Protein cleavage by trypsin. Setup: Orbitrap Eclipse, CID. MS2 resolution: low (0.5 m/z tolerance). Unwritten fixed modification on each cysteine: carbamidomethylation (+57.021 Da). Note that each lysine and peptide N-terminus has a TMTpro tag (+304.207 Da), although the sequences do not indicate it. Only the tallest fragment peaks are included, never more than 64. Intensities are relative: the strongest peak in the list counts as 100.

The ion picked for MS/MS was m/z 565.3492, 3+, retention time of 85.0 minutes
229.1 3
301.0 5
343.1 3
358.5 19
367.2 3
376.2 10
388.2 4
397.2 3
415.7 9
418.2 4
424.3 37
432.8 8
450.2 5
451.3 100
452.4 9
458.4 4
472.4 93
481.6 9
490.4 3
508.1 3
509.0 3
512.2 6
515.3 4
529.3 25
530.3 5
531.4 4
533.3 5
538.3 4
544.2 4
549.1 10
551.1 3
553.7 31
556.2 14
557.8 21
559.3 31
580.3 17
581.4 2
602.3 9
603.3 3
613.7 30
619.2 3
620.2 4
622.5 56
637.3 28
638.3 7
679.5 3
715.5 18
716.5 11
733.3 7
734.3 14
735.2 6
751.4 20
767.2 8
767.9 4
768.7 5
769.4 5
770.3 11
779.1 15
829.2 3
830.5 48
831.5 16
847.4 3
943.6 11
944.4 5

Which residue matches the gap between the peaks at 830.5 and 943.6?
The residue mass of leucine or isoleucine (L/I) is 113.1, which matches the gap of 113.1.

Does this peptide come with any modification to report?
The answer is no.

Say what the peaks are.
451.3 is y1 +K, 580.3 is y2 +E, 637.3 is y3 +G, 751.4 is y4 +N, 376.2 is y4^2, 432.8 is y5^2 +I, 490.4 is y6^2 +D, 418.2 is b1 +I, 602.3 is b3 +IA, 715.5 is b4 +I, 358.5 is b4^2, 830.5 is b5 +D, 415.7 is b5^2, 943.6 is b6 +I, 472.4 is b6^2, 529.3 is b7^2 +N, 557.8 is b8^2 +G, 622.5 is b9^2 +E, 734.3 is y4-NH3, 549.1 is b8-H2O^2, 559.3 is precursor-H2O^3, 452.4 is y1 M+1, 581.4 is y2 M+1, 603.3 is b3 M+1, 638.3 is y3 M+1, 716.5 is b4 M+1, 735.2 is y4-NH3 M+1, 831.5 is b5 M+1, 944.4 is b6 M+1

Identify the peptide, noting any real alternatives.
- IIAIDINGEK	secure

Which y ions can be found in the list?
y1, y2, y3, y4, y5 and y6.

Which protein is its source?
All-trans-retinol dehydrogenase [NAD(+)] ADH4 (Adh4, Q9QYY9), residues 224 to 233.

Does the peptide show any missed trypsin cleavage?
None present.